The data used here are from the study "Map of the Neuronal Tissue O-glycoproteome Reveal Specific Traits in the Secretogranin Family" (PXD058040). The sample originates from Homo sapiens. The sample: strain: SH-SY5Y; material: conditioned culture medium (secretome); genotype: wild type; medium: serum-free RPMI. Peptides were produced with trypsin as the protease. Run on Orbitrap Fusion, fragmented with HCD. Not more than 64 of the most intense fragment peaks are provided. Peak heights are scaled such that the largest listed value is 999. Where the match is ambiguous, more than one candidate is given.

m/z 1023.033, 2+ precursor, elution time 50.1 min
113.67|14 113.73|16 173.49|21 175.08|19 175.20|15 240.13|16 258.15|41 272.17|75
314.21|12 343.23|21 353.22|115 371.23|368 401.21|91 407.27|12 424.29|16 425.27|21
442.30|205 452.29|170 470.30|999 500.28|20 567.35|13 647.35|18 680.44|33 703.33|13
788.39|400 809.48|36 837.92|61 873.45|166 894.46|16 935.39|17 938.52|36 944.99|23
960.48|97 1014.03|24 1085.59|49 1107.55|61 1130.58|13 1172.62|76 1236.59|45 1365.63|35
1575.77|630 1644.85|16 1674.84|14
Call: GVTLVPIEEFSPEFVEPR
Conf.: 99%
Mods: none | Intensity explained: 96% | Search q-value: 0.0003 | Protein: Laminin subunit alpha-5 (LAMA5, O15230) | Position in protein: 1186-1203 | Species: Homo sapiens | Order not shown by the fragments: G1-V2, P12-E13, P17-R18
Assigned peaks:
272.17 → y2
401.21 → y3
500.28 → y4
647.35 → y5
873.45 → y7
960.48 → y8
1107.55 → y9
1236.59 → y10
1365.63 → y11
1575.77 → y13
788.39 → y13++
1674.84 → y14
837.92 → y14++
894.46 → y15++
944.99 → y16++
258.15 → b3
371.23 → b4
470.30 → b5
567.35 → b6
680.44 → b7
809.48 → b8
938.52 → b9
1085.59 → b10
1172.62 → b11
1644.85 → b15
240.13 → b3-H2O
353.22 → b4-H2O
452.29 → b5-H2O
343.23 → a4
442.30 → a5
1014.03 → parent-H2O++
314.21 → internal VTL
703.33 → internal PIEEFS